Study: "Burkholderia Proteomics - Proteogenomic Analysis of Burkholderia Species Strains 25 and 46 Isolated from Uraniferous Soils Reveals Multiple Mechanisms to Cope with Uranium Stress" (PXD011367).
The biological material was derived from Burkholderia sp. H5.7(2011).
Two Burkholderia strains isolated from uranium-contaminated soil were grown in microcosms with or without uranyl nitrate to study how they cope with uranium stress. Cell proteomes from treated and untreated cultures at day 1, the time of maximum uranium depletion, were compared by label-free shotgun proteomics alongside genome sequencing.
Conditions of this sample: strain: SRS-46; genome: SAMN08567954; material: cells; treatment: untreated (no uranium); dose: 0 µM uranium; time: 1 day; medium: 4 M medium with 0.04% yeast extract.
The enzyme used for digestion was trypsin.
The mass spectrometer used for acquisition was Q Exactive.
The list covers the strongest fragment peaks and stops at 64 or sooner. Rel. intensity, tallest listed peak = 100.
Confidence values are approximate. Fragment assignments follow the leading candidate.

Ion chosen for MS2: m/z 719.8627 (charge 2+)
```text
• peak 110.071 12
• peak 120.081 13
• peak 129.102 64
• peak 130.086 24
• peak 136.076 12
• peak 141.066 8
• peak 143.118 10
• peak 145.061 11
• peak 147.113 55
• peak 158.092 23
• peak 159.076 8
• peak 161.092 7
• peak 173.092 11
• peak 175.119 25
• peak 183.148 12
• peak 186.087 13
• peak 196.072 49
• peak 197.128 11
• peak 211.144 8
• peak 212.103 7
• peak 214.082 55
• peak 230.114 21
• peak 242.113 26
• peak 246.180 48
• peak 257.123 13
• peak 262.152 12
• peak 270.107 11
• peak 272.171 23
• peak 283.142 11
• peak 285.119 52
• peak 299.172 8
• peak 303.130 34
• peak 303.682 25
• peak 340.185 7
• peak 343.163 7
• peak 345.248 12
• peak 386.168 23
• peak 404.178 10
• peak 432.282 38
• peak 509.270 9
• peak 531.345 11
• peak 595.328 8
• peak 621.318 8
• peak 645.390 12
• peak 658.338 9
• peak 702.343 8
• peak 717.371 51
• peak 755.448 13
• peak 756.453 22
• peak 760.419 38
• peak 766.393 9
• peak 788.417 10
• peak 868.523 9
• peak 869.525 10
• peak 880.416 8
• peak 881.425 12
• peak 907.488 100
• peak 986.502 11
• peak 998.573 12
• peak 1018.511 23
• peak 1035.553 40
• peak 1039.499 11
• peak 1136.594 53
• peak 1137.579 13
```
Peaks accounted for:
907.488,y8
129.102,y1-H2O
147.113,y1
214.082,b2-H2O
1136.594,y10
285.119,b3-H2O
246.180,y2
1035.553,y9
760.419,y7
432.282,y4
303.130,b3
130.086,y1-NH3
1018.511,y9-NH3
386.168,b4-H2O
230.114,TQ internal
120.081,immonium F
645.390,y6
345.248,y3
173.092,AT internal
531.345,y5
145.061,b1
404.178,b4
509.270,y9-H2O++
159.076,SA internal
141.066,SA-H2O internal
212.103,TQ-H2O internal
Suggested sequence: (carb)-TSATQFDNVSVVK
Probability correct: 90%
Other possibilities: none in contention
Theoretical neutral mass: 1437.7100 Da
Mass error: +0.6 ppm
Bonds covered: 11 of 12
Observed mass: 1437.711 Da
Order taken from the database: S2-A3